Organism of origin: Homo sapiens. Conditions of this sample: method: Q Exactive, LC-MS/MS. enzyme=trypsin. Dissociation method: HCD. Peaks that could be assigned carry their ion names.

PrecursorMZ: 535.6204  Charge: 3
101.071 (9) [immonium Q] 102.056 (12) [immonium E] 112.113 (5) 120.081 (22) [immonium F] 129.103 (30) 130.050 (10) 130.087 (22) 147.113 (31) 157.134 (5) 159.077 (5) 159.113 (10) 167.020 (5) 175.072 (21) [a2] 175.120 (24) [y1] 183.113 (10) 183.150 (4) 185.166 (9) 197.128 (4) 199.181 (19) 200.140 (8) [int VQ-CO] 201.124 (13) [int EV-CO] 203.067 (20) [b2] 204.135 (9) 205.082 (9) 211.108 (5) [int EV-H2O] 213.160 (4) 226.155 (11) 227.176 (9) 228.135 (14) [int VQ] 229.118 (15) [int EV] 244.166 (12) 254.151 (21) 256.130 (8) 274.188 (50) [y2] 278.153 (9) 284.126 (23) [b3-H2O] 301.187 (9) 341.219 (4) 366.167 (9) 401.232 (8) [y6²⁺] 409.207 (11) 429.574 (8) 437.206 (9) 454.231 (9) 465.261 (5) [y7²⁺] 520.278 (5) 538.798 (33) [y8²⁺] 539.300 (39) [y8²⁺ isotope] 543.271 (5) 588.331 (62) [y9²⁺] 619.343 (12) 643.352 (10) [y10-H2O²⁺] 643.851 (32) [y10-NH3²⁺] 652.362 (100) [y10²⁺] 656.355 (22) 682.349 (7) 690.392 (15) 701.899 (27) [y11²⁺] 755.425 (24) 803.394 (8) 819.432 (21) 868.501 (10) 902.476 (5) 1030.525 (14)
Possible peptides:
1. DSVQVFQRELEVR: confident, 99%
PTMs: none
Theoretical neutral mass: 1603.8318 Da
Mass error: +4.7 ppm
Protein: L-fucose kinase (FCSK, Q8N0W3)
Position in protein: 20-32
Species: Homo sapiens
Residues whose order the peaks leave open: D1-S2, R8-E11